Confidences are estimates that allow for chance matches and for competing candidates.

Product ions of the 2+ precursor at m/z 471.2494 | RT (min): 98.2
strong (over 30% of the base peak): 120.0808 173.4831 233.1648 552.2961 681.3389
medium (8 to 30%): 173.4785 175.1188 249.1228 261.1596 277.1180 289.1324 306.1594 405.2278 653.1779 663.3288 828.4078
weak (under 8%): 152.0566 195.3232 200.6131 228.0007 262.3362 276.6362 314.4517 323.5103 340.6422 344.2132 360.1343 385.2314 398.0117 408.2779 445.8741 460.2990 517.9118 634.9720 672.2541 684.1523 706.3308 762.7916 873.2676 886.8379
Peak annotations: y_1 +R = 175.12, y_2 +M = 306.16, y_3 +V = 405.23, y_4 +F = 552.30, y_5 +E = 681.34, y_6 +F = 828.41, b_2 +LF = 261.16, y_2-NH3 = 289.13, y_5-H2O = 663.33, a_2 = 233.16, internal FE-CO = 249.12, internal FE = 277.12, immonium F = 120.08
Proposed sequence: LFEFVMR
Match probability: 99%
Mods: none
Calculated mass: 940.4841 Da
Mass error: +0.2 ppm
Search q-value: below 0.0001
Source protein: Amine oxidase domain-containing protein (CHLRE_12g560900v5, A0A2K3D5G7)
Residues: 229-235
Taxon: Chlamydomonas reinhardtii
Neutral mass: 940.484 Da

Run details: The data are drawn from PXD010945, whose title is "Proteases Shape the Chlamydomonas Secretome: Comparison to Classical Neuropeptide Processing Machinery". Species: Chlamydomonas reinhardtii. Sample details: material: soluble secretome of mating gametes; extract: SDS-PAGE gel slice, tryptic digest. Digest: trypsin. MS/MS on Orbitrap Fusion, fragmentation by HCD.